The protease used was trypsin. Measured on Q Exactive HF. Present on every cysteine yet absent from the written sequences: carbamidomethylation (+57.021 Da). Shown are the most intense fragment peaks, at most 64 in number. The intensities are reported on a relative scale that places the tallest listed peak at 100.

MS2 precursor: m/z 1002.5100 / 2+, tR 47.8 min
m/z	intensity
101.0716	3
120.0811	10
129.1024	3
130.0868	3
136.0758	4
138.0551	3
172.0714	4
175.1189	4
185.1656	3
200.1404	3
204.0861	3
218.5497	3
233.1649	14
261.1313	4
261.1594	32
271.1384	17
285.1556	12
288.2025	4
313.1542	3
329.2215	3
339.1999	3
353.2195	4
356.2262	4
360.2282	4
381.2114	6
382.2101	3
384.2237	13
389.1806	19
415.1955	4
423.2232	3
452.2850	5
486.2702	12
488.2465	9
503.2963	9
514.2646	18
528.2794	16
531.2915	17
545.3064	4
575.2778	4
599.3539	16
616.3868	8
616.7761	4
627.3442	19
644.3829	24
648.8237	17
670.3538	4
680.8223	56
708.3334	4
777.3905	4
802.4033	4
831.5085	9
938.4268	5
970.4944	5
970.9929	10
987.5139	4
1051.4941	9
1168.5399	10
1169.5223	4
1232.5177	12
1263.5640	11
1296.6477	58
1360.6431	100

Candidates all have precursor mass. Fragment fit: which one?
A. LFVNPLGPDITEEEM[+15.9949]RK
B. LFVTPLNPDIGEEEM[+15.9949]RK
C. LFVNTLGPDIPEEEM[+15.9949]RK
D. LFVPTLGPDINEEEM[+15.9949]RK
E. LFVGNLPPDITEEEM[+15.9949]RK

Best fit: E
For the b and y ions, the match counts are 6 for A, 3 for B, 3 for C, 3 for D and 9 for E.

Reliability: 99%
Assignments:
* 1360.64 = y11
* 1296.65 = y11-CH4SO
* 680.82 = y11++
* 261.16 = b2
* 644.38 = b6
* 627.34 = b6-NH3
* 514.26 = b5-NH3
* 531.29 = b5
* 271.14 = VGN internal
* 648.82 = y11-CH4SO++
* 233.16 = a2
* 384.22 = VGNL internal
* 285.16 = GNL internal
* 120.08 = imm(F)
* 503.30 = a5
* 1051.49 = y8
* 938.43 = y7
* 708.33 = y5
* 360.23 = b3
* 987.51 = y8-CH4SO
* 172.07 = GN internal
* 382.21 = GNLP internal
* 423.22 = LPPD internal
* 130.09 = y1-NH3
* 129.10 = y1-H2O